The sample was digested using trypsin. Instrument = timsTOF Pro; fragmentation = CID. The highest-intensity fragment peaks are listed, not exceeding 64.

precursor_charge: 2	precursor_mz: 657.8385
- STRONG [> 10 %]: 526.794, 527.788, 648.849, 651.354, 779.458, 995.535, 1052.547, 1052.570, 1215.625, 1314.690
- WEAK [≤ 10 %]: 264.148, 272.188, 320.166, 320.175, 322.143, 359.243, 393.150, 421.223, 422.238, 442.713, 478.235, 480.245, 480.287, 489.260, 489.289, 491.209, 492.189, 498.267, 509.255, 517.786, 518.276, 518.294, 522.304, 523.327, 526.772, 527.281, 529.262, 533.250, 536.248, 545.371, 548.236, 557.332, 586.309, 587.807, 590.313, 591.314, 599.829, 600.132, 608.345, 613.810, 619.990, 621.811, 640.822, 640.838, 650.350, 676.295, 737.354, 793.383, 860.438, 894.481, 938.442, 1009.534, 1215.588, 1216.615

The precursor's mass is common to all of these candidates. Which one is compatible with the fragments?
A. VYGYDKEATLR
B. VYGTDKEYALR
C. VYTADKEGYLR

Result: B, VYGTDKEYALR. Match counts for b and y ions: 6 for A, 10 for B and 3 for C.

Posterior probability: 0.99
Peak annotations: 1314.690 is parent+, 1215.625 is y10+, 651.354 is y5+, 1052.547 is y9+, 648.849 is parent-H2O++, 779.458 is y6+, 995.535 is y8+, 894.481 is y7+, 522.304 is y4+, 320.166 is b3+, 498.267 is y8++, 793.383 is b7+, 526.772 is y9++, 359.243 is y3+, 536.248 is b5+, 322.143 is int(YGT), 938.442 is b8-H2O+, 489.260 is y8-H2O++